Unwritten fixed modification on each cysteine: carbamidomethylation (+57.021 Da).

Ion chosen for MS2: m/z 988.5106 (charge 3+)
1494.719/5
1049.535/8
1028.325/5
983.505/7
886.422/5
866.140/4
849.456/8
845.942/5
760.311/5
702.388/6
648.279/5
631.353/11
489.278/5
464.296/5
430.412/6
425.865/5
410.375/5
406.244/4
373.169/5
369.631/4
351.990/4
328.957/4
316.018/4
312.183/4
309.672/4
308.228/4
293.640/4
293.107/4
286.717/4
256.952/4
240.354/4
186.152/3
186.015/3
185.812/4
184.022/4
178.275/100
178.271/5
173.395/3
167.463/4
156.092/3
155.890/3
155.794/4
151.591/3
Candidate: ENSSNLIQLPLFINTTEAEFAAASVQR
P(correct): 90%
Modified residues: none | Elemental formula: C130H207N35O44 | Error: +2.1 ppm | Share of listed intensity explained: 16% | From protein: Ubiquitin carboxyl-terminal hydrolase 3 (UBP3, Q01477) | Protein positions: 198-224 | Stretches of unproven order: E1-Q8, L9-I13, N14-E17, A18-E19, S24-R27
Interpreted peaks: {"y4": 489.278, "y6": 631.353, "y7": 702.388, "y8": 849.456, "b8": 886.422, "y10": 1049.535, "y14": 1494.719}

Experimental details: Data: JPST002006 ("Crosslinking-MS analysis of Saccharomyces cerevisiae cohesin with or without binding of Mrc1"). In terms of species, the sample is from Saccharomyces cerevisiae. Crosslinking mass spectrometry of purified Saccharomyces cerevisiae cohesin mixed with the replication fork factors Tof1-Csm3 and Chl1, with or without Mrc1, was used to map direct protein contacts between replisome components and cohesin. Crosslinked peptides were enriched by size exclusion chromatography fractionation before LC-MS. Experimental condition: material: purified proteins (cohesin, Tof1-Csm3, Chl1); treatment: with Mrc1; extract: size exclusion chromatography crosslink enrichment; fraction: SEC fraction 7. Protease used: trypsin. The spectra were recorded on Orbitrap Fusion Lumos.